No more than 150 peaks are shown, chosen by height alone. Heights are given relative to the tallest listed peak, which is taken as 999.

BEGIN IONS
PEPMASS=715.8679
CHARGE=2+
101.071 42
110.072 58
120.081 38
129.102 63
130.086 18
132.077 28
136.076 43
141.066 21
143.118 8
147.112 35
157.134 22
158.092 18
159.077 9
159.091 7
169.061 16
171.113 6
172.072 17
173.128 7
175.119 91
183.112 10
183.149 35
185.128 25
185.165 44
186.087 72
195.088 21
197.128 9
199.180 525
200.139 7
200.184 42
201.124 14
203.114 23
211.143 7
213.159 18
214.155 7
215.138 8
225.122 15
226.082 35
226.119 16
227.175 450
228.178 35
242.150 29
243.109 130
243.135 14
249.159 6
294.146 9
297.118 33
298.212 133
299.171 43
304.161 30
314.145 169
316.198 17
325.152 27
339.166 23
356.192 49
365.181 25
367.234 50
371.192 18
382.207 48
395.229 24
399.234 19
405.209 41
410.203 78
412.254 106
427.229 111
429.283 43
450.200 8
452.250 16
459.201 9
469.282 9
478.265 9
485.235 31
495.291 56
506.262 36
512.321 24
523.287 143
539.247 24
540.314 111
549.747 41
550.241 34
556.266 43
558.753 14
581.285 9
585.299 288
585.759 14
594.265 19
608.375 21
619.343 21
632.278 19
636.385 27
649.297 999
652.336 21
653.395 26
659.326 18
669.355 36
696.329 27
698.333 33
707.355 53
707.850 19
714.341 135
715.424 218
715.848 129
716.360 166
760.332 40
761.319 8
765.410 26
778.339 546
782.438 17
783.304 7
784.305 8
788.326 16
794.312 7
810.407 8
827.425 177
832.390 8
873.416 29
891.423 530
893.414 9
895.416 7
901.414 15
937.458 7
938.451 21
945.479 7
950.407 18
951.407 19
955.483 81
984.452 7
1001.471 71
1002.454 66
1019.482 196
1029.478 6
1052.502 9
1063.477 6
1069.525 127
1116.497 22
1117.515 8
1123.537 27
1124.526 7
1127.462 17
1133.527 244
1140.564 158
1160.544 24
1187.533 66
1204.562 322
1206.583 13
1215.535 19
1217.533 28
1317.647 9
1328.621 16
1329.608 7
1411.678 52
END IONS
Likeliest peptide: LLANQLEPM[+15.9949]TER 0.99
Error: -1.6 ppm
Explained intensity: 74%
Order taken from the database: P8-M9
Identified fragments: 101.07 Q immonium, 157.13 int LA-CO, 158.09 y1-NH3, 175.12 y1, 185.13 int LA, 186.09 int AN, 199.18 a2, 200.18 a2 isotope, 214.16 int QL-CO, 215.14 int LE-CO, 225.12 int LE-H2O, 227.18 b2, 228.18 b2 isotope, 242.15 int QL, 243.11 int NQ, 243.14 int LE, 298.21 b3, 299.17 int LAN, 304.16 y2, 314.15 int ANQ, 356.19 int NQL, 371.19 int QLE, 395.23 b4-NH3, 405.21 y3, 412.25 b4, 427.23 int LANQ, 485.24 int NQLE, 512.32 a5, 523.29 b5-NH3, 540.31 b5, 558.75 y9-NH3^2, 585.30 y5-CH4SO, 594.27 y10-NH3^2, 649.30 y5, 653.40 b6, 659.33 y11^2, 707.36 precursor-NH3^2, 714.34 y6-CH4SO, 760.33 y6-H2O, 761.32 y6-NH3, 765.41 b7-NH3, 778.34 y6, 782.44 b7, 827.43 y7-CH4SO, 873.42 y7-H2O, 891.42 y7, 955.48 y8-CH4SO, 1001.47 y8-H2O, 1002.45 y8-NH3, 1019.48 y8, 1069.53 y9-CH4SO, 1116.50 y9-NH3, 1133.53 y9, 1140.56 y10-CH4SO, 1187.53 y10-NH3, 1204.56 y10, 1317.65 y11

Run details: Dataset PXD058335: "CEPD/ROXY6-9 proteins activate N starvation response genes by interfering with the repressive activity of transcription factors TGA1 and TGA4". Sample from Arabidopsis thaliana. Sample details: strain: Col-0; material: root; treatment: biotin 150 µM, 1 h; extract: streptavidin pull-down of biotinylated proteins. The proteins underwent trypsin digestion. The spectra were recorded on Q Exactive HF. Fragment peaks have been charge-reduced to 1+ wherever their charge could be determined.